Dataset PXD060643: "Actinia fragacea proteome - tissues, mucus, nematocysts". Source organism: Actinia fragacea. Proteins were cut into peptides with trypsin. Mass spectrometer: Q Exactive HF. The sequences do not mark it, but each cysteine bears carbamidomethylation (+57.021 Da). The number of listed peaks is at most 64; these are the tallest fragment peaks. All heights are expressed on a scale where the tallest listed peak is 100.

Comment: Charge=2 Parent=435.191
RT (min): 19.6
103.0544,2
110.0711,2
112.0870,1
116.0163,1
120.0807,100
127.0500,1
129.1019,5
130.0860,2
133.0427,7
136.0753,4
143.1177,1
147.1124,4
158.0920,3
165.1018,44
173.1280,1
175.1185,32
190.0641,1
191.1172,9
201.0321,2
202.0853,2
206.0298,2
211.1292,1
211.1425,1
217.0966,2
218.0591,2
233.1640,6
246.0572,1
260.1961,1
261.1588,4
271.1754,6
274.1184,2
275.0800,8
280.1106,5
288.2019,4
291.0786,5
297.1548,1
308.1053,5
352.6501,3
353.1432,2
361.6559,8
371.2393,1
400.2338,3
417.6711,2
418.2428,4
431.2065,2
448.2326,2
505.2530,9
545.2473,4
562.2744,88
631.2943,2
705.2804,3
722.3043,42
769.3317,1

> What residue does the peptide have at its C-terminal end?
Arginine, i.e. R.

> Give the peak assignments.
120.0807 immonium F, 562.2744 y5, 722.3043 y6, 175.1185 y1, 505.2530 y4, 361.6559 y6^2, 275.0800 internal CGG, 133.0427 immonium C(cam), 271.1754 y2-NH3, 308.1053 b2, 280.1106 a2, 288.2019 y2, 545.2473 y5-NH3, 705.2804 y6-NH3, 158.0920 y1-NH3, 448.2326 y3, 218.0591 internal CG, 353.1432 y6-NH3^2, 274.1184 internal CL, 431.2065 y3-NH3, 112.0870 immonium R-NH3, 190.0641 internal CG-CO

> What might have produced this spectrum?
1. FCGGCLR - 99%

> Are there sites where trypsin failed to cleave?
No.

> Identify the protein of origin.
Uncharacterized protein LOC116296924 (LOC116296924, A0A6P8HWX7, Actinia tenebrosa), residues 169 to 175.

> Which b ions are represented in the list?
b2.

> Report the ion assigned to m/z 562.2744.
mz=562.2744; ion=y5; description=the last 5 residues (GGCLR), charge 1+